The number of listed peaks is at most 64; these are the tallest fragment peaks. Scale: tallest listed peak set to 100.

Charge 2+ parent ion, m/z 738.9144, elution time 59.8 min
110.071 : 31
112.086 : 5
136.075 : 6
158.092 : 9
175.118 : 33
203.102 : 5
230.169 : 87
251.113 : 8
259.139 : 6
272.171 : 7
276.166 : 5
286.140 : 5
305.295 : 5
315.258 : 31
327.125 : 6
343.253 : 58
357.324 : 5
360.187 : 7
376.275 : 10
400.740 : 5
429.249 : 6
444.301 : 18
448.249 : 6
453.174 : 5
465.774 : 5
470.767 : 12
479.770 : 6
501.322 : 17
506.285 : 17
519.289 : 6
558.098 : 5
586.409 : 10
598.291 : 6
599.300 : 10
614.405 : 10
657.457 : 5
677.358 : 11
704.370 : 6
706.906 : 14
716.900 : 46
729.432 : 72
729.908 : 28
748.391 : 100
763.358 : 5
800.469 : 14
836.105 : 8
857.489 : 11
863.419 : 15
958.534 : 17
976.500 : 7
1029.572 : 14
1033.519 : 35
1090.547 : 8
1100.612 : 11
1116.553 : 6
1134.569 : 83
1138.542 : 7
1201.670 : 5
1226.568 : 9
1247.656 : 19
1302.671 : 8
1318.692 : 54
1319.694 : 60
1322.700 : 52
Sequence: [+229.1629]-LTGLDAGTAATTR (confidence 0.99)
Mods: a TMT 6/10/11-plex tag on the N-terminus; Elemental formula: C59[13C]4H110N17[15N]O22; Calculated monoisotopic mass: 1475.8147 Da; Error: -0.3 ppm; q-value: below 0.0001; Protein match: Solute carrier family 26 member 1 (SLC26A1, A0ABI7VVQ9); Protein's organism: Felis catus; Precursor neutral mass: 1475.814 Da
Ion assignments:
175.118	y1 +R
276.166	y2 +T
448.249	y4 +AT
519.289	y5 +A
677.358	y7 +GT
748.391	y8 +A
863.419	y9 +D
976.500	y10 +L
1033.519	y11 +G
1134.569	y12 +T
343.253	b1 +[+229.1629]-L
444.301	b2 +T
501.322	b3 +G
614.405	b4 +L
729.432	b5 +D
800.469	b6 +A
857.489	b7 +G
958.534	b8 +T
1029.572	b9 +A
1100.612	b10 +A
158.092	y1-NH3
259.139	y2-NH3
360.187	y3-NH3
1116.553	y12-H2O
315.258	a1
586.409	a4
729.908	prec-H2O(2+)
203.102	internal-TT
286.140	internal-GLD
112.086	R-NH3 immonium
230.169	tag ion

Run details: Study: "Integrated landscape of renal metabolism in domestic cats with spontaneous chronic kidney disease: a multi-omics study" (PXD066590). The specimen is from Felis catus. Experimental condition: material: kidney cortex. For digestion, trypsin was used. Instrument of acquisition: Orbitrap Fusion Lumos.